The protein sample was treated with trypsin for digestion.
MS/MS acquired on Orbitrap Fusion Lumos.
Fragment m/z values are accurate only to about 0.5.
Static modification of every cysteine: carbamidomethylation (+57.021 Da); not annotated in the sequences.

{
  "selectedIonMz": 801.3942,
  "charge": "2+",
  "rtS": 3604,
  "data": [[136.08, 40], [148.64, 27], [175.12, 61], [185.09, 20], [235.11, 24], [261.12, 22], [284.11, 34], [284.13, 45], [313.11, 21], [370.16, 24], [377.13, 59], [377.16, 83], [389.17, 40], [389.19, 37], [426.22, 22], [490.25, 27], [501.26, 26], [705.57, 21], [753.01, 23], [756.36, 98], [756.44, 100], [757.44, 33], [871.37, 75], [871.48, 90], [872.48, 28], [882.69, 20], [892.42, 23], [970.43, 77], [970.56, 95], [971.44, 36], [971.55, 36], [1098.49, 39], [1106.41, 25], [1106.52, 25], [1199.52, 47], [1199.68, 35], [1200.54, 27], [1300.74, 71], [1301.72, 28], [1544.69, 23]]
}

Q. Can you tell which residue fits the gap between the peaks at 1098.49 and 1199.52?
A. Peak-to-peak difference 101.03; matches threonine (T), residue mass 101.05.

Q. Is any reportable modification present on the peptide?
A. No, there is none to report.

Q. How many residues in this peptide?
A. 14 residues.

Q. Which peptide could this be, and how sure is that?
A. DSVTTQVDGVVYYR
Conf.: 0.99

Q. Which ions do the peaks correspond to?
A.
501.26 y3+
756.44 y6+
871.48 y7+
970.56 y8+
1098.49 y9+
1199.52 y10+
1300.74 y11+
185.09 b2-H2O+
284.13 b3-H2O+
175.12 y1+ or a2+
136.08 Y immonium
757.44 y6+ M+1
872.48 y7+ M+1
971.44 y8+ M+1
1301.72 y11+ M+1

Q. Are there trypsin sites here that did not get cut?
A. Zero.

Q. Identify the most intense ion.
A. The identity of the m/z 756.44 peak is y6+: the last 6 residues (GVVYYR), charge 1+.

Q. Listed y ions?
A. y3, y6, y7, y8, y9, y10 and y11.

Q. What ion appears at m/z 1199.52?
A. m/z 1199.52 is due to y10+, that is, the last 10 residues (TQVDGVVYYR), charge 1+.